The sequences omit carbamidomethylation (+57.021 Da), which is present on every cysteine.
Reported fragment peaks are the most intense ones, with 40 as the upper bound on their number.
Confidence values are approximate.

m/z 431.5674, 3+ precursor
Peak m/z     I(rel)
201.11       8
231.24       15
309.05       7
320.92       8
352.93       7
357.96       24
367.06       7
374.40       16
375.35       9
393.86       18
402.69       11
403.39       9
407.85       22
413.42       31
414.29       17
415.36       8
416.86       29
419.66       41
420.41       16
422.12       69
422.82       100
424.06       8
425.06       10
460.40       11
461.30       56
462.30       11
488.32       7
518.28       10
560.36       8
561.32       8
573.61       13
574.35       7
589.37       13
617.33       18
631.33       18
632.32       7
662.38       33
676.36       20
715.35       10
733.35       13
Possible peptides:
  KLMTDSGVSVQK, very strong, 99%
Elemental formula: C54H97N15O19S
Precursor mass error: -0.2 ppm
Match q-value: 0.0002
Neutral mass: 1291.680 Da
Order taken from the database: K1-D5, V10-K12
Ion assignments:
- y4++, 231.24
- y7++, 352.93
- b7++, 367.06
- y3, 374.40
- b8-H2O++, 407.85
- b8++, 416.86
- b9++, 460.40
- y4, 461.30
- y4 13C, 462.30
- y5, 560.36
- a5, 561.32
- b5, 589.37
- y6, 617.33
- b6, 676.36
- b7-H2O, 715.35
- b7, 733.35

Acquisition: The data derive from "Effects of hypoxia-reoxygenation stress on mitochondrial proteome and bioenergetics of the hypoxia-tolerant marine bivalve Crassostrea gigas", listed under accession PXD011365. Material from Magallana gigas was analysed. The sample: material: gill mitochondria; extract: phosphoprotein-enriched mitochondrial proteins. Enzyme used for proteolysis: trypsin. Fragment masses are of low resolution, good to about 0.5 m/z.